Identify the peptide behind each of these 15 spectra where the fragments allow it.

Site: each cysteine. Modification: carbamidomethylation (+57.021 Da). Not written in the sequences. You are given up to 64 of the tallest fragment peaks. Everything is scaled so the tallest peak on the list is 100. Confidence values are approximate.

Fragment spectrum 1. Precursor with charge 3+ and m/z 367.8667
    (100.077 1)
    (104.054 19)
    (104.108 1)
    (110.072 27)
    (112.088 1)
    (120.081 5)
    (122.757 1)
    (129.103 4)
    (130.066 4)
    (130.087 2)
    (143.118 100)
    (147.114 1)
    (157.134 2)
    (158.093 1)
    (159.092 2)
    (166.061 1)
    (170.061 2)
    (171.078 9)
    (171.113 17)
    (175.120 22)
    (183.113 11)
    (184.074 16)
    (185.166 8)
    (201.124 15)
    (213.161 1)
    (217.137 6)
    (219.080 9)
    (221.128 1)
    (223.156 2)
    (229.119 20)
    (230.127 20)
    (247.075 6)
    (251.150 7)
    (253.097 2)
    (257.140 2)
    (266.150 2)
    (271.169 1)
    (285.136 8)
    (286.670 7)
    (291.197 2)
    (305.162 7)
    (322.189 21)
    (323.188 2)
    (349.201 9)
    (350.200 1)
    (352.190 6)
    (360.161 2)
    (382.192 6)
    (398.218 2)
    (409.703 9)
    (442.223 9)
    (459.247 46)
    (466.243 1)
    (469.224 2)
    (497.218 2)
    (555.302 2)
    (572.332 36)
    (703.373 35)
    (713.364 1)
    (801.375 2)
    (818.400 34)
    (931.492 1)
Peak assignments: 175.12: y1 +R, 322.19: y2 +F, 459.25: y3 +H, 230.13: y3^2, 572.33: y4 +L, 286.67: y4^2, 703.37: y5 +M, 352.19: y5^2, 818.40: y6 +D, 409.70: y6^2, 931.49: y7 +L, 466.24: y7^2, 171.11: b2 +AV, 158.09: y1-17, 305.16: y2-17, 442.22: y3-17, 555.30: y4-17, 801.38: y6-17, 143.12: a2, 185.17: VL-28 internal, 201.12: LD-28 internal, 213.16: VL internal, 219.08: DM-28 internal, 223.16: LH-28 internal, 229.12: LD internal, 247.08: DM internal, 251.15: LH internal, 257.14: HF-28 internal, 285.14: HF internal, 360.16: LDM internal, 382.19: MLH internal, 398.22: LHF internal, 497.22: DMLH internal, 104.05: M immonium, 110.07: H immonium, 112.09: R-17 immonium, 120.08: F immonium
Ranked matches:
1) AVLDMLHFR (confident, 99%)
PTMs: none | Monoisotopic mass: 1100.5801 Da | Share of listed intensity explained: 86% | Order not fixed by the main ion series: A1-V2

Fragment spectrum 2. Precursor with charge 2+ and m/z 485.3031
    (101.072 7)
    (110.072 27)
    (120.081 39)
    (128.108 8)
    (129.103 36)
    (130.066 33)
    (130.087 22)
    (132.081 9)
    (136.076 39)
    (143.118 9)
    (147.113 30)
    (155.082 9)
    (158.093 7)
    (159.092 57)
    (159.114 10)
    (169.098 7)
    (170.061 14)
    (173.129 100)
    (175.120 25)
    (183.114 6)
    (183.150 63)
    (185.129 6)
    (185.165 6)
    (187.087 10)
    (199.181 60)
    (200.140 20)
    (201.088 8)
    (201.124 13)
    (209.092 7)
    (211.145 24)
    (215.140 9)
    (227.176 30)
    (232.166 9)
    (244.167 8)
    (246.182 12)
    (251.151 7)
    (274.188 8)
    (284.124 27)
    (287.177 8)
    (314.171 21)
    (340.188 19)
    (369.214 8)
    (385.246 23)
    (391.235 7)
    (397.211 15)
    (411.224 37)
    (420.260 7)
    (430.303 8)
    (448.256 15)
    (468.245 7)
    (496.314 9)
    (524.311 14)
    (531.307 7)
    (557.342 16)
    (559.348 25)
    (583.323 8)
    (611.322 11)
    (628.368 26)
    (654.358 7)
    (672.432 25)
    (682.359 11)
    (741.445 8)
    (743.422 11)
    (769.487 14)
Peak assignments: 147.11: y1 +K, 246.18: y2 +V, 430.30: y4 +AL, 559.35: y5 +E, 672.43: y6 +I, 769.49: y7 +P, 385.25: y7^2, 201.12: b2 +SI, 129.10: y1-18, 130.09: y1-17, 183.11: b2-18, 173.13: a2, 314.17: IEA internal, 340.19: PIE internal, 411.22: PIEA internal, 524.31: PIEAL internal
Ranked matches:
1) SIPIEALVK (confident, 99%)
PTMs: none | Monoisotopic mass: 968.5906 Da | Share of listed intensity explained: 34% | Order not fixed by the main ion series: S1-I2, A6-L7

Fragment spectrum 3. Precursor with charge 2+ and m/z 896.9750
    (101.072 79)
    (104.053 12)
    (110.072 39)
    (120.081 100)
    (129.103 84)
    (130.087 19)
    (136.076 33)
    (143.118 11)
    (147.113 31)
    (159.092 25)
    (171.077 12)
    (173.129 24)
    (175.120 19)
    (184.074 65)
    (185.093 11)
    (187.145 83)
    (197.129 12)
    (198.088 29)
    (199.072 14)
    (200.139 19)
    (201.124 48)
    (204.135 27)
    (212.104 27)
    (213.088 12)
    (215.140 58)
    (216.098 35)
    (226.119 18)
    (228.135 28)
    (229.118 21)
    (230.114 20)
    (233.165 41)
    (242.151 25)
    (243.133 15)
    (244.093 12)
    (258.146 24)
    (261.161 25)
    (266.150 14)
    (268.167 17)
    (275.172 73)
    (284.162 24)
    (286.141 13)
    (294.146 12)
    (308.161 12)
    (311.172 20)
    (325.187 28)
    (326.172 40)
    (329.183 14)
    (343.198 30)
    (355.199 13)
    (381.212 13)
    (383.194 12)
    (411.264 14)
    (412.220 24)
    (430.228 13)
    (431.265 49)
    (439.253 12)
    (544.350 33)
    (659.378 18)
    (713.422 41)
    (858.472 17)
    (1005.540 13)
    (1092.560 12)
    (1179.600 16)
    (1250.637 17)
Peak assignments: 147.11: y1 +K, 204.14: y2 +G, 275.17: y3 +A, 431.27: y5 +GV, 544.35: y6 +I, 659.38: y7 +D, 858.47: y9 +AQ, 1005.54: y10 +F, 1092.56: y11 +S, 1179.60: y12 +S, 1250.64: y13 +A, 215.14: b2 +TL, 343.20: b3 +Q, 430.23: b4 +S, 129.10: y1-18, 130.09: y1-17, 258.15: y3-17, 197.13: b2-18, 325.19: b3-18, 326.17: b3-17, 412.22: b4-18, 187.15: a2, 173.13: SL-28 internal, 198.09: QS-18 internal, 201.12: SL internal, 216.10: QS internal, 228.14: GVA internal, 229.12: DI internal, 242.15: LQ internal, 244.09: QD internal, 286.14: DIG internal, 311.17: LQS-18 internal, 329.18: LQS internal, 101.07: Q immonium, 120.08: F immonium
Ranked matches:
1) TLQSLASSFAQDIGVAGK (confident, 99%)
PTMs: none | Monoisotopic mass: 1791.9367 Da | Share of listed intensity explained: 66% | Order not fixed by the main ion series: T1-L2, A10-Q11, G14-V15

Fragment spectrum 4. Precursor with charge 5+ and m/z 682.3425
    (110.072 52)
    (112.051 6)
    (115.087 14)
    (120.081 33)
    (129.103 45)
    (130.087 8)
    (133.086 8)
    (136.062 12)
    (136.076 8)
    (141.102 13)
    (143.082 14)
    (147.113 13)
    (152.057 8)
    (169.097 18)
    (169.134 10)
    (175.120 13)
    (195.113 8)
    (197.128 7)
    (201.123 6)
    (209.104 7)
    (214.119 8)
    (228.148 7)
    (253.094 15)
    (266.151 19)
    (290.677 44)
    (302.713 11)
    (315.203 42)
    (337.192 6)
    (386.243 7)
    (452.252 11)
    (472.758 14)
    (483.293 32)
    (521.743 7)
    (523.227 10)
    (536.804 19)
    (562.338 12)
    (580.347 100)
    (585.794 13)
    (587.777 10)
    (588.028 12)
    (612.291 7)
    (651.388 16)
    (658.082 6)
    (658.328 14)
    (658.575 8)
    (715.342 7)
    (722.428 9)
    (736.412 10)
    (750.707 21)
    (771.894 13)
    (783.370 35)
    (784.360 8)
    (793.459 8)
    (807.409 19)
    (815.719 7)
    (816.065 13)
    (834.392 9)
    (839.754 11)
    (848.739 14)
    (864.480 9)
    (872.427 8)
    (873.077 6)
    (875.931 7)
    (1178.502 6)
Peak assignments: 147.11: y1 +K, 315.20: y3 +PA, 386.24: y4 +A, 483.29: y5 +P, 580.35: y6 +P, 290.68: y6^2, 651.39: y7 +A, 722.43: y8 +A, 793.46: y9 +A, 228.15: b2 +RA, 834.39: b7, 521.74: b9^2 +HA, 585.79: b10^2 +K, 783.37: b22^3, 815.72: b23^3 +P, 848.74: b24^3 +V, 872.43: b25^3 +A, 129.10: y1-18, 130.09: y1-17, 201.12: y2-17, 736.41: b7-98, 472.76: b9-98^2, 536.80: b10-98^2, 115.09: AA-28 internal, 141.10: AP-28 internal, 143.08: AA internal, 169.10: AP internal, 169.13: PV-28 internal, 195.11: PP internal, 197.13: PV internal, 209.10: HA internal, 214.12: AAA internal, 253.09: DH internal, 266.15: APP internal, 110.07: H immonium
Ranked matches:
1) RAS(+79.97)KPVDHAKPTEAAADAAQHDPVAAAAPPAPAK (fairly confident, 90%)
PTMs: phosphorylation on S3 | Monoisotopic mass: 3406.6783 Da | Share of listed intensity explained: 67% | Order not fixed by the main ion series: R1-A2, S3-D7, H8-A9, P11-D22, P32-A33

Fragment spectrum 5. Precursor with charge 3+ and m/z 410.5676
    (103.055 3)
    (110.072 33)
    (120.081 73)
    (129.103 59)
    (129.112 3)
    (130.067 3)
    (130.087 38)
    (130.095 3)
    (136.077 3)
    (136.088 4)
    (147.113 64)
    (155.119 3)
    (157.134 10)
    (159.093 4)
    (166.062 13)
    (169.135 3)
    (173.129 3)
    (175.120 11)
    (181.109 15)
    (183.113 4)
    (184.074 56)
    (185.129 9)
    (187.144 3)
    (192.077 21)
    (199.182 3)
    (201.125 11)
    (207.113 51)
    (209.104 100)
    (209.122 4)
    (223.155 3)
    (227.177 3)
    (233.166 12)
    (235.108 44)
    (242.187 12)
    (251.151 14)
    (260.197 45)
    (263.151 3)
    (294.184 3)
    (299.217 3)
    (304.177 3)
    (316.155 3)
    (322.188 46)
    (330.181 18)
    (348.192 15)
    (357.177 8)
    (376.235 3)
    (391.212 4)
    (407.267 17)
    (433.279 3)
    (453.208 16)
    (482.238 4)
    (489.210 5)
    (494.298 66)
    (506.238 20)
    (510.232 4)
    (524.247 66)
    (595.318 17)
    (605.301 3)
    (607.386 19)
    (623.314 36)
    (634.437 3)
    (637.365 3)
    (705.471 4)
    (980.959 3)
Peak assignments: 147.11: y1 +K, 260.20: y2 +L, 407.27: y3 +F, 494.30: y4 +S, 607.39: y5 +L, 209.10: b2 +AH, 322.19: b3 +L, 524.25: b5 +SD, 623.31: b6 +V, 129.10: y1-18, 130.09: y1-17, 242.19: y2-18, 304.18: b3-18, 391.21: b4-18, 506.24: b5-18, 605.30: b6-18, 181.11: a2, 595.32: a6, 173.13: LS-28 internal, 183.11: LS-18 internal, 201.13: LS internal, 207.11: SF-28 internal, 223.16: HL-28 internal, 235.11: SF internal, 251.15: HL internal, 330.18: LSF-18 internal, 348.19: LSF internal, 453.21: HLSD internal, 110.07: H immonium, 120.08: F immonium
Ranked matches:
1) AHLSDVLSFLK (confident, 99%)
PTMs: none | Monoisotopic mass: 1228.6816 Da | Share of listed intensity explained: 80% | Order not fixed by the main ion series: A1-H2, S4-D5

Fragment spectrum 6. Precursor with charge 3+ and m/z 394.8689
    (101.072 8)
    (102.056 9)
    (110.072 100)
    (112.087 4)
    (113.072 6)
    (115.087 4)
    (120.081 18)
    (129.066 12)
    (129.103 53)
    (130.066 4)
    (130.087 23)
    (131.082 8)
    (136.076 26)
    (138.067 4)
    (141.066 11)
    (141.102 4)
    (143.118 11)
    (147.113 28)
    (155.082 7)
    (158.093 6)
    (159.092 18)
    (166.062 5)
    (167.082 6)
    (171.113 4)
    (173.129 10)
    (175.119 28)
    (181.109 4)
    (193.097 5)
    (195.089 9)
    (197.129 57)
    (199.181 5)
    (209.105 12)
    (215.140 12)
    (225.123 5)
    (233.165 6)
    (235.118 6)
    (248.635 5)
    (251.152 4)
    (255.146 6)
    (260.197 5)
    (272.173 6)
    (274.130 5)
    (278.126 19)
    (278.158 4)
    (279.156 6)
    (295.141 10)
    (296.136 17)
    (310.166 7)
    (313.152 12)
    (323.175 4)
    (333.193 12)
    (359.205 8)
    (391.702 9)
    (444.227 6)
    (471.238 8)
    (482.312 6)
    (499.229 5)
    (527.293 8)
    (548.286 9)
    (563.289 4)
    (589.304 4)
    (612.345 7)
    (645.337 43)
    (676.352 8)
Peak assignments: 147.11: y1 +K, 333.19: y2 +W, 548.29: y4 +SQ, 645.34: y5 +P, 323.18: y5^2, 391.70: y6^2 +H, 129.10: y1-18, 130.09: y1-17, 444.23: y3-17, 225.12: b2-18, 102.06: a1, 215.14: a2, 278.13: SAH-18 internal, 295.14: PSQ-18 internal, 296.14: SAH internal, 313.15: PSQ internal, 499.23: PSQW internal, 101.07: Q immonium, 110.07: H immonium, 159.09: W immonium
Ranked matches:
1) ELSAHPSQWK (confident, 99%)
PTMs: none | Monoisotopic mass: 1181.5829 Da | Share of listed intensity explained: 51% | Order not fixed by the main ion series: E1-A4, S7-Q8

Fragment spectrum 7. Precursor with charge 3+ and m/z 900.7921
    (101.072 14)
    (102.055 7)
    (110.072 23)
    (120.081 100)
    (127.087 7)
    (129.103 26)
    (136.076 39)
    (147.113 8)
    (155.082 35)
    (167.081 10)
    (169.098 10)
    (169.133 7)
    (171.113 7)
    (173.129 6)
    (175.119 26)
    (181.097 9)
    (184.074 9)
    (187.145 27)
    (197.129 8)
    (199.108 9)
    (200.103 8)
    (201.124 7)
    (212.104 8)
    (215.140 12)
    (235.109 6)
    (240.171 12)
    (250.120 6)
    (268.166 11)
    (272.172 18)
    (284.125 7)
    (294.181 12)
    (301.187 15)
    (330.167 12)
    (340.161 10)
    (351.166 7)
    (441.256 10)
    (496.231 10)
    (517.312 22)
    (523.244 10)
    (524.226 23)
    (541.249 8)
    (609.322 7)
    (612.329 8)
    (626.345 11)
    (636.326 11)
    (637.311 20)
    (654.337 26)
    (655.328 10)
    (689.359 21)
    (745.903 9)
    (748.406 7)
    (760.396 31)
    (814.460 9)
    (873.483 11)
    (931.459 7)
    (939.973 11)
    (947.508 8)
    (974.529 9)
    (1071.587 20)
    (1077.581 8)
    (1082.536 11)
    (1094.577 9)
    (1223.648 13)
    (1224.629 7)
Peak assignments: 175.12: y1 +R, 517.31: y5, 689.36: y7 +GD, 760.40: y8 +A, 873.48: y9 +L, 974.53: y10 +T, 1071.59: y11 +P, 541.25: b4, 654.34: b5 +L, 947.51: b8 +PPV, 1094.58: b9 +F, 523.24: b4-18, 524.23: b4-17, 636.33: b5-18, 637.31: b5-17, 101.07: a1, 626.35: a5, 127.09: PG-28 internal, 155.08: PG internal, 169.13: PV-28 internal, 171.11: GI internal, 181.10: PT-18 internal, 187.15: IT-28 internal, 197.13: PV internal, 199.11: PT internal, 215.14: IT internal, 268.17: PGI internal, 294.18: PPV internal, 110.07: H immonium, 120.08: F immonium
Ranked matches:
1) QQFHLPPVFPGITS(+79.97)PTLAGDLAASR (leaning, 80%)
2) QQFHLPPVFPGIT(+79.97)SPTLAGDLAASR (doubtful, 10%)

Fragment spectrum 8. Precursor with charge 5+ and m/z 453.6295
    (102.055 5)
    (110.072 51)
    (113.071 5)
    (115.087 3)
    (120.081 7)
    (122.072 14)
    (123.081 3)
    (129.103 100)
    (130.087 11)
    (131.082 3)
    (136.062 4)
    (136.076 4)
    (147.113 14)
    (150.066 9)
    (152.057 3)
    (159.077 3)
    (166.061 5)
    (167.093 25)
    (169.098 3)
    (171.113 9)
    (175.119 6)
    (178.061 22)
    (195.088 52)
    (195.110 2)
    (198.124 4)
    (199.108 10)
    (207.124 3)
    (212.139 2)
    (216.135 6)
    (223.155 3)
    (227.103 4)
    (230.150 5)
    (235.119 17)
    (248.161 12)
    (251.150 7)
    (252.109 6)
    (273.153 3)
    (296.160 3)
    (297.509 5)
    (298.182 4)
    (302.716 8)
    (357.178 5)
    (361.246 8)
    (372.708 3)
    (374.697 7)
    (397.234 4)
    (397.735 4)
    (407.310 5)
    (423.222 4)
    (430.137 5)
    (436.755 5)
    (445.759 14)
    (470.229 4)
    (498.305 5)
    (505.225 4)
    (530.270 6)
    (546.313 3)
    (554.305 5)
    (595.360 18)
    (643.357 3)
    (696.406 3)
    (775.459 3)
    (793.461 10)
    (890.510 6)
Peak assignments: 147.11: y1 +K, 248.16: y2 +T, 361.25: y3 +L, 498.31: y4 +H, 595.36: y5 +P, 298.18: y5^2, 696.41: y6 +T, 793.46: y7 +P, 397.23: y7^2, 890.51: y8 +P, 445.76: y8^2, 297.51: y8^3, 195.09: b2 +GH, 252.11: b3 +G, 129.10: y1-18, 130.09: y1-17, 230.15: y2-18, 436.76: y8-18^2, 374.70: b8-98^2, 423.22: b9-98^2, 167.09: a2, 131.08: GT-28 internal, 159.08: GT internal, 171.11: GL internal, 198.12: SK-18 internal, 199.11: PT internal, 207.12: PH-28 internal, 216.14: SK internal, 223.16: HL-28 internal, 227.10: PE internal, 235.12: PH internal, 251.15: HL internal, 296.16: PPT internal, 530.27: PPTPH internal, 643.36: PPTPHL internal, 102.06: E immonium, 110.07: H immonium, 397.74: y7^2+i
Ranked matches:
1) GHGTGLRS(+79.97)PESSKPPTPHLTK (leaning, 80%)
2) GHGT(+79.97)GLRSPESSKPPTPHLTK (doubtful, 10%)

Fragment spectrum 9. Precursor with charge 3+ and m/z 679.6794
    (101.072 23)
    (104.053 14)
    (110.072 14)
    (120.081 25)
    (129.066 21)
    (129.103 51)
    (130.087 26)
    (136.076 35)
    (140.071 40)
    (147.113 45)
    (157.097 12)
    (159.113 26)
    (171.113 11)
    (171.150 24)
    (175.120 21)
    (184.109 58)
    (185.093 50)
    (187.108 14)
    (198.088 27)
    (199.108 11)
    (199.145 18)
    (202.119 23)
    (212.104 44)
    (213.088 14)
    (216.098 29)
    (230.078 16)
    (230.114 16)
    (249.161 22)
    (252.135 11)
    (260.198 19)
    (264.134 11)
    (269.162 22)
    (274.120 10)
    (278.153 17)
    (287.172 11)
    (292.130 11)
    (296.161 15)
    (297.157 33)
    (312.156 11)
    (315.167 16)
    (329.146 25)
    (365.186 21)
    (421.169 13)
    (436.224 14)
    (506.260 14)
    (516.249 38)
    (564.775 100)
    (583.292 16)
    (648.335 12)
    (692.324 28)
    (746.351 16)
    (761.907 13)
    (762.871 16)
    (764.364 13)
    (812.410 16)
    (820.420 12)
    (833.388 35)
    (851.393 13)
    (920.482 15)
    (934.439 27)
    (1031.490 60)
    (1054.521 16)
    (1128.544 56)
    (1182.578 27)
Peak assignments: 147.11: y1 +K, 506.26: y5, 692.32: y7 +GE, 820.42: y8 +K, 1054.52: y10 +SF, 1182.58: y12 +GA, 648.34: y13^2 +L, 762.87: y15^2 +ND, 812.41: y16^2 +V, 129.07: b2 +GA, 216.10: b3 +S, 315.17: b4 +V, 129.10: y1-18, 130.09: y1-17, 198.09: b3-18, 297.16: b4-18, 101.07: a2, 287.17: a4, 329.15: VND internal, 120.08: F immonium
Ranked matches:
1) GASVVVNDLGASFKGEGNSTK (confident, 99%)
PTMs: none | Monoisotopic mass: 2036.0174 Da | Share of listed intensity explained: 31% | Order not fixed by the main ion series: G1-A2, N7-D8, G10-A11, S12-F13, G15-E16, G17-T20

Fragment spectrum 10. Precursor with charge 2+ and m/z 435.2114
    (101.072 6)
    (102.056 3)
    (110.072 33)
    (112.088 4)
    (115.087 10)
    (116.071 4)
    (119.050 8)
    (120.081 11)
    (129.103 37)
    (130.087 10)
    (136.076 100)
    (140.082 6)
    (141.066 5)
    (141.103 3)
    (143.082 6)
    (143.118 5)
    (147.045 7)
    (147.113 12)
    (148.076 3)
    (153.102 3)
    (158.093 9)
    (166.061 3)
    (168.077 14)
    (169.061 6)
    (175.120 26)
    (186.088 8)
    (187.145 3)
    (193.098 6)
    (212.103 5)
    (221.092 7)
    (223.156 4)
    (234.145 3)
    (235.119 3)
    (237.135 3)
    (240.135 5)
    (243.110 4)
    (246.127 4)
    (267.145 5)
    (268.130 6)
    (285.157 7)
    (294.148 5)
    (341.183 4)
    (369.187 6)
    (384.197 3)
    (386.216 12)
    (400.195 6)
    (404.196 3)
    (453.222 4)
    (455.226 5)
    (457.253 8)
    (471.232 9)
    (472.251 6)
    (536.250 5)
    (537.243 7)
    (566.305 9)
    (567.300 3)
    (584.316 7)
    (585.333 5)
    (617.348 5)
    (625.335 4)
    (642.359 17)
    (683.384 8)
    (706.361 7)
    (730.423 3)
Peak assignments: 147.11: y1 +K, 294.15: y2 +M(+15.99), 536.25: y4 +NQ, 706.36: y6 +GL, 221.09: b2 +YG, 129.10: y1-18, 130.09: y1-17, 404.20: y3-18, 472.25: y4-64, 585.33: y5-64, 642.36: y6-64, 193.10: a2, 285.16: GLN internal, 101.07: Q immonium, 136.08: Y immonium
Ranked matches:
1) YGLNQM(+15.99)K (fairly confident, 85%)
PTMs: oxidation on M6 | Monoisotopic mass: 868.4113 Da | Share of listed intensity explained: 42% | Order not fixed by the main ion series: N4-Q5

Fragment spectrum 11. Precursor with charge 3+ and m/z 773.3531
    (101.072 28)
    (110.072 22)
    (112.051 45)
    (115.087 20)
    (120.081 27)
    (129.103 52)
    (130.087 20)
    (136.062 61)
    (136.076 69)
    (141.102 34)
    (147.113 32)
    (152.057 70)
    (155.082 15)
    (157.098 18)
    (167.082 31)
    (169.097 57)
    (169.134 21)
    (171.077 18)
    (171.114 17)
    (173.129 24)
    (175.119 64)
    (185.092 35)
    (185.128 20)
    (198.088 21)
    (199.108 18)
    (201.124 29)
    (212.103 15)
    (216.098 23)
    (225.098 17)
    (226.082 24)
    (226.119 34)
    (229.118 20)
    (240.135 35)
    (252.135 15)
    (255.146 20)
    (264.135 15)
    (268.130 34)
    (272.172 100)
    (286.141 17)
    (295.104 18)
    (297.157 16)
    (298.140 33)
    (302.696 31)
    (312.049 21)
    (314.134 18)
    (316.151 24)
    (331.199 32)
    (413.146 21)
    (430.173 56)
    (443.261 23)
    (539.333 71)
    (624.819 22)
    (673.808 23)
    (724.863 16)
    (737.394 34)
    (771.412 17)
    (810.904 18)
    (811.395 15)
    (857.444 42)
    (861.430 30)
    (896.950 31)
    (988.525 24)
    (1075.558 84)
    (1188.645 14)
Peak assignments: 147.11: y1 +K, 331.20: y3 +PS, 988.53: y9, 1075.56: y10 +S, 1188.65: y11 +I, 737.39: y14^2 +PST, 129.10: y1-18, 130.09: y1-17, 157.10: y3-18^2, 225.10: b2-18, 226.08: b2-17, 101.07: a1, 268.13: TPS-18 internal, 286.14: TPS internal, 136.08: Y immonium
Ranked matches:
1) QNSY(+79.97)GNTPSTISMTARPTPSK (tentative, 40%)
2) QNS(+79.97)YGNTPSTISMTARPTPSK (doubtful, 25%)
3) QNSYGNT(+79.97)PSTISMTARPTPSK (doubtful, 25%)

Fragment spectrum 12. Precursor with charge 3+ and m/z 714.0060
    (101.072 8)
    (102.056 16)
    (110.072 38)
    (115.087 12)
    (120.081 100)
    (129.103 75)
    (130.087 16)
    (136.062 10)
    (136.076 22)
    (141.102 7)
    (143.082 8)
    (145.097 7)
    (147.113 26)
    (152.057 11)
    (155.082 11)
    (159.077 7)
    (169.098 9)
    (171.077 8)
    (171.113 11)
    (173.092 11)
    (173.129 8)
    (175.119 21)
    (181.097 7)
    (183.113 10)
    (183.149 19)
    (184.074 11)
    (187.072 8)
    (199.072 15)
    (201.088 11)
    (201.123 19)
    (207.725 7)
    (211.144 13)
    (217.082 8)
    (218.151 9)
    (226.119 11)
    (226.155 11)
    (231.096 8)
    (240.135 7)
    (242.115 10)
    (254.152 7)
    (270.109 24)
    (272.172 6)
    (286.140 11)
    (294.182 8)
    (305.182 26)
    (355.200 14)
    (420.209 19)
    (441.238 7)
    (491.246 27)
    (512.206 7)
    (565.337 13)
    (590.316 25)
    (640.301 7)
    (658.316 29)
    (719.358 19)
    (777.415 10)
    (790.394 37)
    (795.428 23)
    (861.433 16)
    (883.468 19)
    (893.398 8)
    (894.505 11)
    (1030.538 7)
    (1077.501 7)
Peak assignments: 147.11: y1 +K, 218.15: y2 +A, 305.18: y3 +S, 420.21: y4 +D, 491.25: y5 +A, 590.32: y6 +V, 719.36: y7 +E, 790.39: y8 +A, 861.43: y9 +A, 1077.50: y11 +DT, 201.12: b2 +LS, 893.40: b8, 129.10: y1-18, 130.09: y1-17, 183.11: b2-18, 254.15: b3-18, 355.20: b4-98, 565.34: b6-98, 795.43: b8-98, 173.13: a2, 286.14: VAD internal, 441.24: PITE internal, 102.06: E immonium
Ranked matches:
1) LSAT(+79.97)PITEVADTAAEVADSAK (fairly confident, 85%)
2) LS(+79.97)ATPITEVADTAAEVADSAK (doubtful, 5%)
PTMs: phosphorylation on T4 | Monoisotopic mass: 2138.9984 Da | Share of listed intensity explained: 43% | Order not fixed by the main ion series: L1-S2, A3-E8, V9-A10, D11-T12

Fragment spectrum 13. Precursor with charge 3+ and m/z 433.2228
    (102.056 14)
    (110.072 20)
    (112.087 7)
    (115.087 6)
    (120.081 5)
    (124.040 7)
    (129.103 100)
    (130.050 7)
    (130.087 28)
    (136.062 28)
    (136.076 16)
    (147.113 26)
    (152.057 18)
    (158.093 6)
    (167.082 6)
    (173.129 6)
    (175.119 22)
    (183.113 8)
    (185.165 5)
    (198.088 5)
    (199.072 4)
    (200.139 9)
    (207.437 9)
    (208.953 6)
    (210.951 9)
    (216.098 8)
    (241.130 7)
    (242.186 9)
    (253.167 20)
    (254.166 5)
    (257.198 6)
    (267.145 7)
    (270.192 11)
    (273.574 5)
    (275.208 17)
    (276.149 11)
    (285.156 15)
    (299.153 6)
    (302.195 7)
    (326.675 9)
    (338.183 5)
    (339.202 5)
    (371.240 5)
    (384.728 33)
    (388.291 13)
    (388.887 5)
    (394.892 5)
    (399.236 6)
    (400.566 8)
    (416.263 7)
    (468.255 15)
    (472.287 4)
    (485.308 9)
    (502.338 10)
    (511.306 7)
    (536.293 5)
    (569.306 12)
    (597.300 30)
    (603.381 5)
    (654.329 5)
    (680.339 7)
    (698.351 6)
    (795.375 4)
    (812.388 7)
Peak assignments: 147.11: y1 +K, 275.21: y2 +K, 388.29: y3 +L, 502.34: y4 +N, 603.38: y5 +T, 302.20: y5^2, 270.19: b2 +LR, 399.24: b3 +E, 129.10: y1-18, 130.09: y1-17, 257.20: y2-18, 485.31: y4-17, 253.17: b2-17, 468.26: b4-98, 597.30: b5-98, 299.15: b5-98^2, 698.35: b6-98, 812.39: b7-98, 371.24: a3, 400.57: prec-98^3, 102.06: E immonium, 112.09: R-17 immonium
Ranked matches:
1) LRES(+79.97)ETNLKK (confident, 99%)
PTMs: phosphorylation on S4 | Monoisotopic mass: 1296.6439 Da | Share of listed intensity explained: 48% | Order not fixed by the main ion series: L1-R2, S4-E5

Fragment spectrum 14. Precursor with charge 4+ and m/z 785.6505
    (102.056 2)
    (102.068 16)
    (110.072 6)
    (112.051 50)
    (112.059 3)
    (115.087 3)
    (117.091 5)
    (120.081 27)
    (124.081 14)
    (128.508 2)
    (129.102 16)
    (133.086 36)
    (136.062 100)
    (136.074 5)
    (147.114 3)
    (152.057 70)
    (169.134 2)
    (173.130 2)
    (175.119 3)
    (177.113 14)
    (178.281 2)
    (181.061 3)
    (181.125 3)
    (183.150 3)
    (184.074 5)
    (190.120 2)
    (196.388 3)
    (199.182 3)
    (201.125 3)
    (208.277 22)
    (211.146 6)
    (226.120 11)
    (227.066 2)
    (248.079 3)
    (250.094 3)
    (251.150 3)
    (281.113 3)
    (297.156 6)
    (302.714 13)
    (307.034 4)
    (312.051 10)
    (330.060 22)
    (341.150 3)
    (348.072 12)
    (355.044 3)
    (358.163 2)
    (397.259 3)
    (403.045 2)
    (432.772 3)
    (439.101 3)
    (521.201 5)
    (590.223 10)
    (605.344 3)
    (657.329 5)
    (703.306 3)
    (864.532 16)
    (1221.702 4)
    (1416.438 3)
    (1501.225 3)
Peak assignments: nothing assigned
Ranked matches: no confident match

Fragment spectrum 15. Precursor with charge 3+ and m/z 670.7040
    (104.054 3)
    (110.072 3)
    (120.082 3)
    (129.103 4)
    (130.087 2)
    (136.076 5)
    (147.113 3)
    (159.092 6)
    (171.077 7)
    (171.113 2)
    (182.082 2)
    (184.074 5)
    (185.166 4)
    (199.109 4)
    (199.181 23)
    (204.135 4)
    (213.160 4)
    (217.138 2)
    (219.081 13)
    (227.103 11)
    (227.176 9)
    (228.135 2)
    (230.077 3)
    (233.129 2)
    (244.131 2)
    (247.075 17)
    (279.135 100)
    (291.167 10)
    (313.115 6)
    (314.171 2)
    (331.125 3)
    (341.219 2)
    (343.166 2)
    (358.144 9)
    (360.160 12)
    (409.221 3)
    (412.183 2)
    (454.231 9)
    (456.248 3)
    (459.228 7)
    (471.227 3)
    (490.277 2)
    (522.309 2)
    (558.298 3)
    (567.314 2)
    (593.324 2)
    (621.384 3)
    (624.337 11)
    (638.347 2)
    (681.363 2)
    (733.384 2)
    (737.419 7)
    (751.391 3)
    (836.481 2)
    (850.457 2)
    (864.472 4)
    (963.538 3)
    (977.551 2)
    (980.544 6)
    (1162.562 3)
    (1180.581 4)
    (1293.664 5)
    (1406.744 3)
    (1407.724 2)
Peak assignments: nothing assigned
Ranked matches: no peptide assigned

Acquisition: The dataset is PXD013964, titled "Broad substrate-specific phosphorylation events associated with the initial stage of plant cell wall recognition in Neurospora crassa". This one is from Neurospora crassa. Protease for the digest: trypsin. Mass spectrometer: Q Exactive.